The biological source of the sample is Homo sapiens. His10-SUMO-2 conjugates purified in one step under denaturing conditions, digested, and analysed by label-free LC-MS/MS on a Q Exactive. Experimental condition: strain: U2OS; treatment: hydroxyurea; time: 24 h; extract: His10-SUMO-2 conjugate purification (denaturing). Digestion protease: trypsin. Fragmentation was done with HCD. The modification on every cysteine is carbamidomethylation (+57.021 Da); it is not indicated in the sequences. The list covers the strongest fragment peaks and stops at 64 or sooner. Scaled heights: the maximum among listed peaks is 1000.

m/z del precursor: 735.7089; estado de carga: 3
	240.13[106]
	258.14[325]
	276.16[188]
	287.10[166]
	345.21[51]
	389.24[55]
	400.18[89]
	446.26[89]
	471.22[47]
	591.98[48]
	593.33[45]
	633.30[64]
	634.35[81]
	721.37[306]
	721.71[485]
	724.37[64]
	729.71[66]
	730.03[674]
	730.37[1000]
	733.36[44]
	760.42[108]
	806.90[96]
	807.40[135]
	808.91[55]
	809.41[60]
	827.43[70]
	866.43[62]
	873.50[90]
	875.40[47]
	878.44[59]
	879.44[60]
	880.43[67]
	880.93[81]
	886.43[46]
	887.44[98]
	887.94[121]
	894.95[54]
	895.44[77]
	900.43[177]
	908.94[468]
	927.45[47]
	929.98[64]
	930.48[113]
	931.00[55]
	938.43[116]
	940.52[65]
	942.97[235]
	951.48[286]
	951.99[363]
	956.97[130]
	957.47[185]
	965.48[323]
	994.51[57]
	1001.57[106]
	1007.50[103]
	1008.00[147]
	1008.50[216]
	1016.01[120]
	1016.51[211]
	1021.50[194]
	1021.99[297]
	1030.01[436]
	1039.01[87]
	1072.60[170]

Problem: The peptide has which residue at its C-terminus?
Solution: Residue: lysine (K).

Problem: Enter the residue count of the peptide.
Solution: 18 amino acid residues.

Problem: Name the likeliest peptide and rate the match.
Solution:
1. [+43.0058]-LFERYGENGRLSFFGLEK	99%

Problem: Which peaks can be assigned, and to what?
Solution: {"y2": 276.16, "y3": 389.24, "y4": 446.26, "y5": 593.33, "y7": 827.43, "y8": 940.52, "y11++": 634.35, "y14++": 808.91, "y16++": 951.48, "b6": 809.41, "b7": 938.43, "b10++": 633.30, "b12++": 733.36, "b13++": 806.90, "b14++": 880.43, "b15++": 908.94, "b16++": 965.48, "b17++": 1030.01, "y2-H2O": 258.14, "y15-NH3++": 878.44, "y16-NH3++": 942.97, "y17-H2O++": 1016.01, "y17-NH3++": 1016.51, "b12-H2O++": 724.37, "b15-NH3++": 900.43, "b16-NH3++": 956.97, "b17-NH3++": 1021.50, "parent-H2O+++": 729.71, "parent-NH3+++": 730.03, "parent-NH3+++ isotope": 730.37, "b13++ isotope": 807.40, "b14++ isotope": 880.93, "y16++ isotope": 951.99, "b16-NH3++ isotope": 957.47, "b17-NH3++ isotope": 1021.99}

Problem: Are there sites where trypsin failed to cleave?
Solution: 2 altogether: after R4 and R10.